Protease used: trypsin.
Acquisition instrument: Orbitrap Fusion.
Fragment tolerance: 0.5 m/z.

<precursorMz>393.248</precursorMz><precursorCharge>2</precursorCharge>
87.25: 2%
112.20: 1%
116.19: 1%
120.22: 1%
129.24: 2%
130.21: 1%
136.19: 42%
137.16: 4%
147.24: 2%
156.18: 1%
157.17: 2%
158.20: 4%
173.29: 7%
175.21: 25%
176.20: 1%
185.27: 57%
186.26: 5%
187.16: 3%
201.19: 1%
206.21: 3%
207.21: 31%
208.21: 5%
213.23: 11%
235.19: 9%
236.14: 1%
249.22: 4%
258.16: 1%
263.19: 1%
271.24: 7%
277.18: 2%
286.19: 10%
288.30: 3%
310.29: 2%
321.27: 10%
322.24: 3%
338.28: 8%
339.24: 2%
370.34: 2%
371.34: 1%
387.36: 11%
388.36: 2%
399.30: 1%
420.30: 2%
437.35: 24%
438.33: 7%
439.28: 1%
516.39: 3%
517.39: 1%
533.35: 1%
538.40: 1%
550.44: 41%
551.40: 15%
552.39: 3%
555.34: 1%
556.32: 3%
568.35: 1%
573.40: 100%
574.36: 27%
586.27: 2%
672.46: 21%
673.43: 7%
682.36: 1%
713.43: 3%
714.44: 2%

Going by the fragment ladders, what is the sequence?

At charge 2+, a precursor m/z of 393.248 gives a neutral mass of 784.481 Da.

The y series goes from the C-terminus, and its starting value is water plus a proton (19.018):
y1 175.21: +156.19 = R
y2 288.30: +113.09 = L/I
y3 387.36: +99.06 = V
y4 516.39: +129.03 = E
y5 573.40: +57.01 = G
y6 672.46: +99.06 = V
Delta mass, final y ion to intact peptide (MH+): 113.03 = L/I

Matched to LVGEVIR, 784.481 Da calc. The mass differences alone cannot distinguish L from I.

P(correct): 99%
Fragment assignments: 158.20 = y1-NH3 | 175.21 = y1 | 185.27 = a2 | 213.23 = b2 | 271.24 = y2-NH3 | 288.30 = y2 | 370.34 = y3-NH3 | 387.36 = y3 | 388.36 = y3 isotope | 516.39 = y4 | 517.39 = y4 isotope | 556.32 = y5-NH3 | 573.40 = y5 | 574.36 = y5 isotope | 672.46 = y6 | 673.43 = y6 isotope